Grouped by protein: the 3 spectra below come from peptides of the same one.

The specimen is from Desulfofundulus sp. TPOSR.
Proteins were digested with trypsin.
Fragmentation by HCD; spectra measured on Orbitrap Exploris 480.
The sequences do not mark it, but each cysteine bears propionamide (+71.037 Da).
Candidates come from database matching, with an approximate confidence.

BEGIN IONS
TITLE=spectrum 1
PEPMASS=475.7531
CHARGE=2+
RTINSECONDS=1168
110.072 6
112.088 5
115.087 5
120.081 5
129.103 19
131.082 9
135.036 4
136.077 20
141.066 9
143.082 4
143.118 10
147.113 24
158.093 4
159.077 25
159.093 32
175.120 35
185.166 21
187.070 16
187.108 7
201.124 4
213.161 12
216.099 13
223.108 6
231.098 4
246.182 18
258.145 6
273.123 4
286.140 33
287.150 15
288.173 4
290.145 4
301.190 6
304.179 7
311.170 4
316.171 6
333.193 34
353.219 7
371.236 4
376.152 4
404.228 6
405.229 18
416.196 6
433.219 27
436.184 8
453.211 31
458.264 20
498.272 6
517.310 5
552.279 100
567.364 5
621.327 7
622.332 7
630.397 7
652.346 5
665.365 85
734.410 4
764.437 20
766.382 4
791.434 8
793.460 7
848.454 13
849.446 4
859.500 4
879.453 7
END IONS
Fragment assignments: y1+ +R (175.120), y2+ +D (290.145), y3+ +Y (453.211), y4+ +V (552.279), y5+ +I (665.365), y6+ +V (764.437), y7+ +D (879.453), b2+ +AD (187.070), b3+ +V (286.140), y1-NH3+ (158.093), y2-NH3+ (273.123), y3-NH3+ (436.184), a2+ (159.077), a3+ (258.145), int. VI-CO (185.166), int. VI (213.161), immonium R-NH3 (112.088), immonium Y (136.077)
Proposed peptide: ADVIVYDR (confidence 99%)

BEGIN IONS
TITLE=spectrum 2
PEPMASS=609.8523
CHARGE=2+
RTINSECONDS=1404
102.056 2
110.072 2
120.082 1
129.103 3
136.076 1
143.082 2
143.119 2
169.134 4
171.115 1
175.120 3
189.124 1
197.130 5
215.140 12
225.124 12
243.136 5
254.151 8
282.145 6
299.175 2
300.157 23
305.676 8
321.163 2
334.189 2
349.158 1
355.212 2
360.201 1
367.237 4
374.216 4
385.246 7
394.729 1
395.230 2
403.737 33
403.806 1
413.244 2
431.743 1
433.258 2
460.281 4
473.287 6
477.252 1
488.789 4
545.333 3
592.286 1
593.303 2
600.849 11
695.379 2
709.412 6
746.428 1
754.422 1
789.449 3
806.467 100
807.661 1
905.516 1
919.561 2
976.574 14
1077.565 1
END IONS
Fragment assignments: y1+ +R (175.120), y3+ +QA (374.216), y4+ +V (473.287), y5++ +H (305.676), y6+ +V (709.412), y6++ (355.212), y7+ +P (806.467), y7++ (403.737), y8+ +L (919.561), y8++ (460.281), y9+ +G (976.574), y9++ (488.789), y10++ +L (545.333), b2+ +EL (243.136), b3+ +G (300.157), b4+ +L (413.244), b7+ +PVH (746.428), y7-NH3+ (789.449), b2-H2O+ (225.124), b3-H2O+ (282.145), b4-H2O+ (395.230), a1+ (102.056), a2+ (215.140), a4+ (385.246), precursor-H2O++ (600.849), int. LG-CO (143.119), int. PV-CO (169.134), int. LG (171.115), int. PV (197.130), int. VQA (299.175), int. PVH (334.189), int. GLPV (367.237), int. PVHV (433.258), immonium H (110.072)
Proposed peptide: ELGLPVHVQAR (confidence 99%)

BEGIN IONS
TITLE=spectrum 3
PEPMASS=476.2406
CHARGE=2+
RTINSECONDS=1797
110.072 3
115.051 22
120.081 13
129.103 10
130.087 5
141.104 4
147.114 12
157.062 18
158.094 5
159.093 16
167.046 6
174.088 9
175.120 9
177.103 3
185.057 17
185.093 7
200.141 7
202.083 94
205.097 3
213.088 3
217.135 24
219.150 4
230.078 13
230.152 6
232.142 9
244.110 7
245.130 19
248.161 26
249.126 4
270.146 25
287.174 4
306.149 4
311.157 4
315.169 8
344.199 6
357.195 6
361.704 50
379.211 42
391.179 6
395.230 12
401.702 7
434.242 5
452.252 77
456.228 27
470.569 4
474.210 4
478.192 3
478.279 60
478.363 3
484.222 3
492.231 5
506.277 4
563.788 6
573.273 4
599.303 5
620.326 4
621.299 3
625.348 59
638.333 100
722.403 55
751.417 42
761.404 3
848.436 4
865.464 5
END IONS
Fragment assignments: y1+ +R (175.120), y2+ +G (232.142), y3+ +F (379.211), y4+ +V (478.279), y5+ +F (625.348), y6+ +P (722.403), y6++ (361.704), b2+ +GG (115.051), b3+ +D (230.078), b6+ +PFV (573.273), y1-NH3+ (158.094), a3+ (202.083), int. FG-CO (177.103), int. DP-CO (185.093), int. FG (205.097), int. DP (213.088), int. PF-CO (217.135), int. PF (245.130), int. PFV (344.199), immonium F (120.081)
Proposed peptide: GGDPFVFGR (confidence 99%)

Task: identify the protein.
uroporphyrinogen-III C-methyltransferase (SAMN02745219_03068, A0A1M6L736, Desulfofundulus thermosubterraneus).

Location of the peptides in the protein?
ADVIVYDR (30-37), GGDPFVFGR (89-97), ELGLPVHVQAR (479-489).

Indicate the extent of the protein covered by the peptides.
Covered residues: 28/514 (5%).